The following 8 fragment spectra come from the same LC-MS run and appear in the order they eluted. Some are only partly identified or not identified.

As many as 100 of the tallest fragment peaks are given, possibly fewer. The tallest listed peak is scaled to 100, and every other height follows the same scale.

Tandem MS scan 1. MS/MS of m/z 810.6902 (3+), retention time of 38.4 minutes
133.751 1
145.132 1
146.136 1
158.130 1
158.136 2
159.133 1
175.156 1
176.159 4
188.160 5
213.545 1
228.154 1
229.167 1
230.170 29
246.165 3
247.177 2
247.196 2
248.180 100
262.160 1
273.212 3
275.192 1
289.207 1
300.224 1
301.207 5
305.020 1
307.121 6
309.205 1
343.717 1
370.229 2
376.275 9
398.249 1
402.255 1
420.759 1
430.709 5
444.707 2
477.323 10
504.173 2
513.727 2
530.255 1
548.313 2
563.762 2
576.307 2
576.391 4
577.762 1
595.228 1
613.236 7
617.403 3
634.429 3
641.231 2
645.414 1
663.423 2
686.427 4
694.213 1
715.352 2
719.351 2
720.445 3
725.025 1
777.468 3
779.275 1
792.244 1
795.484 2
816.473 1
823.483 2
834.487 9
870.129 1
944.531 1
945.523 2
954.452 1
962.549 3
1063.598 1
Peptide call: [+229.1629]-GRASS[+79.9663]HS[+79.9663]S[+79.9663]QTQGGGSVTK[+229.1629] - 25%; or [+229.1629]-GRAS[+79.9663]S[+79.9663]HS[+79.9663]SQTQGGGSVTK[+229.1629] - 20%; or [+229.1629]-GRAS[+79.9663]SHS[+79.9663]S[+79.9663]QTQGGGSVTK[+229.1629] - 20%; or [+229.1629]-GRAS[+79.9663]S[+79.9663]HSS[+79.9663]QTQGGGSVTK[+229.1629] - 15%
The doubt is over which residue is modified.
Fragment matches for the leading candidate:
| m/z | ion |
|---|---|
| 230.170 | tag ion |
| 477.323 | y2 |
| 834.487 | y7 |
| 376.275 | y1 |
| 576.391 | y3 |
| 777.468 | y6 |
| 962.549 | y8 |
| 720.445 | y5 |
| 945.523 | y8-NH3 |
| 663.423 | y4 |
| 944.531 | y8-H2O |
| 1063.598 | y9 |
| 645.414 | y4-H2O |
| 816.473 | y7-H2O |

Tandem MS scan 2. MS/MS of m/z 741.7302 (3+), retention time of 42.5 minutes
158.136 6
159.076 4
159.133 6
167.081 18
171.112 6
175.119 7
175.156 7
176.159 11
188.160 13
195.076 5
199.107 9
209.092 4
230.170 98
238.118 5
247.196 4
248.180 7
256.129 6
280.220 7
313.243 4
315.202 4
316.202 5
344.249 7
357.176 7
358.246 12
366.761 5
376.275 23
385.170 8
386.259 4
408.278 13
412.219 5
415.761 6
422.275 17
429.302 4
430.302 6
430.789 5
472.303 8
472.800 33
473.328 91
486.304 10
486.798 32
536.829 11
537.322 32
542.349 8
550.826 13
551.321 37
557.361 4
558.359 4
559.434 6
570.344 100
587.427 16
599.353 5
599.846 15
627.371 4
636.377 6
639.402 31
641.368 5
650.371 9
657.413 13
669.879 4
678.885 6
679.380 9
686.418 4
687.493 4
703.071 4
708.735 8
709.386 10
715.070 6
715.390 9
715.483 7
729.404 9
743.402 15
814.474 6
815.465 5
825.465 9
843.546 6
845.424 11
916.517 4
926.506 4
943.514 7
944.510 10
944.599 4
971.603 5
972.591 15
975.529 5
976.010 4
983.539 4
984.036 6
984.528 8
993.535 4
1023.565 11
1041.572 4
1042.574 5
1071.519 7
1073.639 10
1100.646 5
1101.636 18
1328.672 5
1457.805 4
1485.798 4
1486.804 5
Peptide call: [+229.1629]-K[+229.1629]QQQ[+0.9840]EPT[+79.9663]GEPSPK[+229.1629] isolated at M+1 - 70%; or [+229.1629]-K[+229.1629]QQQEPTGEPS[+79.9663]PK[+229.1629] isolated at M+2 - 15%
Fragment matches for the leading candidate:
| m/z | ion |
|---|---|
| 230.170 | tag ion |
| 473.328 | y2 |
| 551.321 | b5++ |
| 486.798 | b4++ |
| 639.402 | y4-H2O |
| 376.275 | y1 |
| 1101.636 | b5 |
| 422.275 | b3++ |
| 587.427 | b1 |
| 599.846 | b6++ |
| 972.591 | b4 |
| 657.413 | y4 |
| 358.246 | b2++ |
| 1023.565 | y8-H3PO4 |
| 1073.639 | a5 |
| 825.465 | y6-H2O |
| 708.735 | p-H3PO4+++ |
| 542.349 | y3-H2O |
| 715.483 | b2 |
| 559.434 | a1 |
| 843.546 | b3 |
| 641.368 | b7-H3PO4++ |
| 926.506 | y7-H3PO4 |
| 669.879 | b8-H3PO4++ |
| 944.599 | a4 |
| 687.493 | a2 |

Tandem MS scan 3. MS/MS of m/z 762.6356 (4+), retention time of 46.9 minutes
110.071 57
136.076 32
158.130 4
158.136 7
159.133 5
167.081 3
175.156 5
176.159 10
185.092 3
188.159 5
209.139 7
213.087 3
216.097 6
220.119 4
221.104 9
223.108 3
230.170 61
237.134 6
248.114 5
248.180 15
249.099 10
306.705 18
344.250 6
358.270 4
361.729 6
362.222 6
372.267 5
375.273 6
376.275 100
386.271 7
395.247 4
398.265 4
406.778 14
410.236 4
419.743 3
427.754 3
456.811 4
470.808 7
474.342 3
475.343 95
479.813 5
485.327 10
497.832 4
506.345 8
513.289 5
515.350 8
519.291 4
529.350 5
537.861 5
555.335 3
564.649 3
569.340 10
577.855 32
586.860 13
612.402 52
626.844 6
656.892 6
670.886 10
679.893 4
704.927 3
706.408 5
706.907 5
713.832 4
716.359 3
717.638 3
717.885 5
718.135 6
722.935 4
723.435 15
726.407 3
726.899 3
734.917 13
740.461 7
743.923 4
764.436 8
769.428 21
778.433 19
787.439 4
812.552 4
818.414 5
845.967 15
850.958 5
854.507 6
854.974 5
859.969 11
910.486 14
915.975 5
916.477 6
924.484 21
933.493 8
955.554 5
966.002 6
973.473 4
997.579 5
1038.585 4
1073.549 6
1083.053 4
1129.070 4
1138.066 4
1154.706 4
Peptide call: [+229.1629]-RK[+229.1629]S[+79.9663]QVN[+0.9840]GEAGSYEM[+15.9949]TNQHVK[+229.1629] - 90%
Fragment matches:
| m/z | ion |
|---|---|
| 376.275 | y1 |
| 475.343 | y2 |
| 230.170 | tag ion |
| 110.071 | immonium H |
| 612.402 | y3 |
| 577.855 | b6-H3PO4++ |
| 136.076 | immonium Y |
| 924.484 | b13-H3PO4++ |
| 778.433 | b11-H3PO4++ |
| 306.705 | y3++ |
| 723.435 | y4-NH3 |
| 406.778 | b3-H3PO4++ |
| 734.917 | b10-H3PO4++ |
| 859.969 | b12-H3PO4++ |
| 670.886 | b8-H3PO4++ |
| 740.461 | y4 |
| 209.139 | int HV-CO |
| 470.808 | b4-H3PO4++ |
| 386.271 | b1 |
| 237.134 | int HV |
| 362.222 | y4-NH3++ |
| 626.844 | b6++ |
| 216.097 | int TN |
| 854.507 | y5 |
| 818.414 | b11-H2O++ |
| 706.907 | b9-H3PO4++ isotope |
| 706.408 | b9-H3PO4++ |
| 372.267 | b2++ |
| 955.554 | y6 |
| 1154.706 | b6-H3PO4 |
| 812.552 | b3-H3PO4 |
| 1038.585 | b4 |
| 973.473 | b13++ |
| 427.754 | y5++ |

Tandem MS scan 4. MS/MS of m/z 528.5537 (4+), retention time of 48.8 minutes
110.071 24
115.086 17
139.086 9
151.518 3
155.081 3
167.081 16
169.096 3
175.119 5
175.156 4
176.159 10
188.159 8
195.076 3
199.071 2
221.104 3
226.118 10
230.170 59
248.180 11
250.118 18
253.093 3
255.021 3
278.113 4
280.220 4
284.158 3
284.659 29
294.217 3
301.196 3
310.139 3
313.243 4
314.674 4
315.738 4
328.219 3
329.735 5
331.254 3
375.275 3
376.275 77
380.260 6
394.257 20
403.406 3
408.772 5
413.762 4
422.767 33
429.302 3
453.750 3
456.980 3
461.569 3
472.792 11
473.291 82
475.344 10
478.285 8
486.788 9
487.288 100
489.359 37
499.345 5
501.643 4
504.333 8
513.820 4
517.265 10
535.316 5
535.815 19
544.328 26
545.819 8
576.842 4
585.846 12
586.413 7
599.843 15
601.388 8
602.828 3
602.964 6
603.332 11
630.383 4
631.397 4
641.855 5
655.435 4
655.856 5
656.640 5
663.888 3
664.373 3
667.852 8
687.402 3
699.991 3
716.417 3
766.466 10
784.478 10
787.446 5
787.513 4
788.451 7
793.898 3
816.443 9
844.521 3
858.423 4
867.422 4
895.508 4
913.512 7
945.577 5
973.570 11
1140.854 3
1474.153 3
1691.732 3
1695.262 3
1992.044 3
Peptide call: [+229.1629]-K[+229.1629]AEGEPQEES[-18.0106]PLK[+229.1629] - 90%
Fragment matches:
| m/z | ion |
|---|---|
| 487.288 | b5++ |
| 376.275 | y1 |
| 230.170 | tag ion |
| 489.359 | y2 |
| 422.767 | b4++ |
| 394.257 | b3++ |
| 535.815 | b6++ |
| 599.843 | b7++ |
| 973.570 | b5 |
| 784.478 | y5 |
| 766.466 | y5-H2O |
| 478.285 | b5-H2O++ |
| 913.512 | y6 |
| 586.413 | y3 |
| 329.735 | b2++ |
| 945.577 | a5 |
| 655.856 | b8-NH3++ |
| 655.435 | y4 |
| 895.508 | y6-H2O |
| 787.513 | b3 |
| 413.762 | b4-H2O++ |
| 664.373 | b8++ |
| 328.219 | y4++ |
| 844.521 | b4 |
| 294.217 | b1++ |

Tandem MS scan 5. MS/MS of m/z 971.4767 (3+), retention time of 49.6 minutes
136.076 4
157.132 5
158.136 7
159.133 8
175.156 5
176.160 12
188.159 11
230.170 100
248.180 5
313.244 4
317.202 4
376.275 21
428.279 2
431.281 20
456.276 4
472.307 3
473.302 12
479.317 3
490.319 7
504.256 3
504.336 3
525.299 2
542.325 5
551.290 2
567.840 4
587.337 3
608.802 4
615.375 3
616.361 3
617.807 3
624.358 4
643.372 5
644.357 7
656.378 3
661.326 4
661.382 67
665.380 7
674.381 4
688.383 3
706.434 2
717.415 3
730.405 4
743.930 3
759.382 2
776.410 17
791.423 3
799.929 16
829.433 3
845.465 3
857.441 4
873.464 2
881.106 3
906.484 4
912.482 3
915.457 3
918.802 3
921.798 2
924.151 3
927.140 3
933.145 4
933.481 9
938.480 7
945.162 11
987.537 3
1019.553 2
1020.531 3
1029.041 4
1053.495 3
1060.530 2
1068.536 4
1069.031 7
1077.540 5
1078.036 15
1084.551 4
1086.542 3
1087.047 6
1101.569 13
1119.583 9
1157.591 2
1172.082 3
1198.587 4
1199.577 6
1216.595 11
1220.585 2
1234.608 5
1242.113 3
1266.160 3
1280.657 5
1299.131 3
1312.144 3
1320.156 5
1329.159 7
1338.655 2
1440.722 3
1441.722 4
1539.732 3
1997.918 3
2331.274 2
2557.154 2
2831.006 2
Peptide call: [+229.1629]-SRSTTELDDY[+79.9663]STNK[+229.1629]N[+0.9840]GNNK[+229.1629] - 90%
Fragment matches:
| m/z | ion |
|---|---|
| 230.170 | tag ion |
| 661.382 | b4 |
| 376.275 | y1 |
| 776.410 | y5 |
| 1101.569 | b8-H2O |
| 473.302 | b2 |
| 1216.595 | b9-H2O |
| 1119.583 | b8 |
| 644.357 | b4-NH3 |
| 490.319 | y2 |
| 1234.608 | b9 |
| 643.372 | b4-H2O |
| 542.325 | b3-H2O |
| 608.802 | b9-H2O++ |
| 136.076 | immonium Y |
| 624.358 | y7++ |
| 317.202 | b1 |
| 456.276 | b2-NH3 |
| 987.537 | b7-NH3 |
| 688.383 | int TNK[+229.1629]N[+0.9840] |
| 587.337 | y3-NH3 |
| 472.307 | y2-H2O |
| 617.807 | b9++ |
| 873.464 | b6-H2O |
| 759.382 | y5-NH3 |
| 551.290 | b8-H2O++ |

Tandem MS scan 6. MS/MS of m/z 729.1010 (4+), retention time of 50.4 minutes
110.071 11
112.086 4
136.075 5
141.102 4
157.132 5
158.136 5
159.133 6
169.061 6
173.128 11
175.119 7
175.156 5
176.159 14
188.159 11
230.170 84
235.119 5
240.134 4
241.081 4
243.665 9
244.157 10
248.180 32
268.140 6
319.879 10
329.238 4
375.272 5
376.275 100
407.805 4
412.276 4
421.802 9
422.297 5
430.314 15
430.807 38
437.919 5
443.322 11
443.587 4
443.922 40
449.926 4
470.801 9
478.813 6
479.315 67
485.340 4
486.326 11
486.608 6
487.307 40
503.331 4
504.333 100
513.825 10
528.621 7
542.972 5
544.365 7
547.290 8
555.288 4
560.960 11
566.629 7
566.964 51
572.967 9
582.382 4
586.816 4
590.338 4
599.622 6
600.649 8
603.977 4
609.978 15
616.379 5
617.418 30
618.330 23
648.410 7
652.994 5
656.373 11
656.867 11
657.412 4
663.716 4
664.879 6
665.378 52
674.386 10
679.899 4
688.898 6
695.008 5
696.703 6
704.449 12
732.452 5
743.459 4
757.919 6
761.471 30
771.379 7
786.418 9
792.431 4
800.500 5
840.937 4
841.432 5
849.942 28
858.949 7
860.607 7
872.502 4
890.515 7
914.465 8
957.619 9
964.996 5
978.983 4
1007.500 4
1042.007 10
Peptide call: [+229.1629]-VRK[+229.1629]NSS[+79.9663]TDQGS[+79.9663]DEEGSLQK[+229.1629] isolated at M+1 - 20%; or [+229.1629]-VRK[+229.1629]NS[+79.9663]STDQGS[+79.9663]DEEGSLQK[+229.1629] isolated at M+1 - 20%; or [+229.1629]-VRK[+229.1629]N[+0.9840]SSTDQGS[+79.9663]DEEGS[+79.9663]LQK[+229.1629] - 20%; or [+229.1629]-VRK[+229.1629]NSST[+79.9663]DQGS[+79.9663]DEEGSLQK[+229.1629] isolated at M+1 - 15%
Fragment matches for the leading candidate:
| m/z | ion |
|---|---|
| 376.275 | y1 |
| 504.333 | y2 |
| 230.170 | tag ion |
| 487.307 | y2-NH3 |
| 761.471 | y5 |
| 617.418 | y3 |
| 704.449 | y4 |
| 486.326 | y2-H2O |
| 244.157 | y2-NH3++ |
| 513.825 | b5-NH3++ |
| 421.802 | b3++ |
| 890.515 | y6 |
| 485.340 | b2 |
| 329.238 | b1 |
| 112.086 | immonium R-NH3 |
| 743.459 | y5-H2O |
| 872.502 | y6-H2O |

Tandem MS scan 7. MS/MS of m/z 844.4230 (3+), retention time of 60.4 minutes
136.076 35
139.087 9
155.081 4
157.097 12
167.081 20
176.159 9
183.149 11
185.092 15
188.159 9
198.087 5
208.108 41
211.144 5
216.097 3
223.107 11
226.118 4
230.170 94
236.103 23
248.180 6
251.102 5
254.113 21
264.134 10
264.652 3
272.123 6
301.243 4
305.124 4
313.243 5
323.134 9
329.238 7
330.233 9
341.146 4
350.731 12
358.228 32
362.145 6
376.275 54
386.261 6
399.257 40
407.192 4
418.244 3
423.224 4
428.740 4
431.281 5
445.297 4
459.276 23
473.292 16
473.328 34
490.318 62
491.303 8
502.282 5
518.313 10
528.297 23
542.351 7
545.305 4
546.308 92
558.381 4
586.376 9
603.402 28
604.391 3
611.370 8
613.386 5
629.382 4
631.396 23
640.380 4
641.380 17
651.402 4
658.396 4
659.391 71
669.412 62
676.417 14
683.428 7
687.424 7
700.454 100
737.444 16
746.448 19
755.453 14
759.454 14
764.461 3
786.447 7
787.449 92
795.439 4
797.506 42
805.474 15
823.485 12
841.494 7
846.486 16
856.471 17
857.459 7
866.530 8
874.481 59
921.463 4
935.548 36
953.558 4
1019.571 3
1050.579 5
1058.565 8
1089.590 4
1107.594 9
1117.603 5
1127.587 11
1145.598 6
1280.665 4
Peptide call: [+229.1629]-QTSIQSPSSYGNSS[+79.9663]PPLNK[+229.1629] isolated at M+1 - 85%; or [+229.1629]-QTSIQSPSSYGNS[+79.9663]SPPLNK[+229.1629] isolated at M+1 - 10%
The doubt is over which residue is modified.
Fragment matches for the leading candidate:
| m/z | ion |
|---|---|
| 700.454 | y4 |
| 230.170 | tag ion |
| 546.308 | b3 |
| 787.449 | b5 |
| 659.391 | b4 |
| 490.318 | y2 |
| 874.481 | b6 |
| 376.275 | y1 |
| 797.506 | y5 |
| 399.257 | y5++ |
| 136.076 | immonium Y |
| 358.228 | b1 |
| 603.402 | y3 |
| 459.276 | b2 |
| 631.396 | a4 |
| 528.297 | b3-H2O |
| 254.113 | int SPS-H2O |
| 167.081 | int SP-H2O |
| 856.471 | b6-H2O |
| 641.380 | b4-H2O |
| 846.486 | a6 |
| 473.292 | y2-NH3 |
| 185.092 | int SP |
| 759.454 | a5 |
| 350.731 | y4++ |
| 157.097 | int SP-CO |
| 223.107 | int SY-CO |
| 183.149 | int PL-CO |
| 1127.587 | b9-H2O |
| 518.313 | a3 |
| 586.376 | y3-NH3 |
| 330.233 | a1 |
| 1058.565 | b8 |
| 866.530 | y6-H3PO4 |
| 683.428 | y4-NH3 |
| 857.459 | b6-NH3 |
| 1145.598 | b9 |
| 272.123 | int SPS |
| 431.281 | a2 |
| 198.087 | int QS-H2O |
| 251.102 | int SY |
| 211.144 | int PL |
| 1117.603 | a9 |
| 953.558 | y7-H3PO4 |
| 216.097 | int QS |

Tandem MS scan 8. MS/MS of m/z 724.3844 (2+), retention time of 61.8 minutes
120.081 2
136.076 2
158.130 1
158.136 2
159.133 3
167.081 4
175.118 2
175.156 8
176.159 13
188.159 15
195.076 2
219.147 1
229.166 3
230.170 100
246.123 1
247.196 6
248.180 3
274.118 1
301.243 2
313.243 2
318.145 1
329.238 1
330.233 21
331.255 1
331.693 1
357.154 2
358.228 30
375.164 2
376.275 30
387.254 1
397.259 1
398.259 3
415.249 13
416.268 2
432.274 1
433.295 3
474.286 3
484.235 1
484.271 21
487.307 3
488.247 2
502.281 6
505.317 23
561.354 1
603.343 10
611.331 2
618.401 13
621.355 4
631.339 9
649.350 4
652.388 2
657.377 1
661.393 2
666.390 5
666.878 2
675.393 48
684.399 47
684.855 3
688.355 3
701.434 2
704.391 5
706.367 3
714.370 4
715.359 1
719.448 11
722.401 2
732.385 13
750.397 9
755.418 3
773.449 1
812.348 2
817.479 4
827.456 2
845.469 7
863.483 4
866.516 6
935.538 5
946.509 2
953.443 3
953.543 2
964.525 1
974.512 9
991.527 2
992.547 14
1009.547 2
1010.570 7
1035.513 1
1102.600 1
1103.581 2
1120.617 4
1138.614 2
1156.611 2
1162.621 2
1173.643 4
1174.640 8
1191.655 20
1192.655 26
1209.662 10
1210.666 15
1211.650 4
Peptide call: [+229.1629]-QGS[+79.9663]FTIEK[+229.1629] - 95%
Fragment matches:
| m/z | ion |
|---|---|
| 230.170 | tag ion |
| 675.393 | p-H3PO4++ |
| 358.228 | b1 |
| 376.275 | y1 |
| 505.317 | y2 |
| 330.233 | a1 |
| 484.271 | b3-H3PO4 |
| 732.385 | b5-H3PO4 |
| 618.401 | y3 |
| 415.249 | b2 |
| 719.448 | y4 |
| 974.512 | b7-H3PO4 |
| 631.339 | b4-H3PO4 |
| 845.469 | b6-H3PO4 |
| 866.516 | y5 |
| 935.538 | y6-H3PO4 |
| 487.307 | y2-H2O |
| 701.434 | y4-H2O |
| 120.081 | immonium F |
| 812.348 | b5-H2O |
| 387.254 | a2 |

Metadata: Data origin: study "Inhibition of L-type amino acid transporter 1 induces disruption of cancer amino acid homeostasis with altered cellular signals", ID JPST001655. Sample origin: Homo sapiens. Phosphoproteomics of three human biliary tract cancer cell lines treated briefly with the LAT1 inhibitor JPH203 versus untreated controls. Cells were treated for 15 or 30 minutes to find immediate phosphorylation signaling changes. Experimental condition: material: biliary tract cancer cells; strain: KKU-213; time: 30 min; extract: Fe(III)-IMAC phosphopeptide enrichment. The digesting enzyme was trypsin. The mass spectrometer used for acquisition was Q Exactive.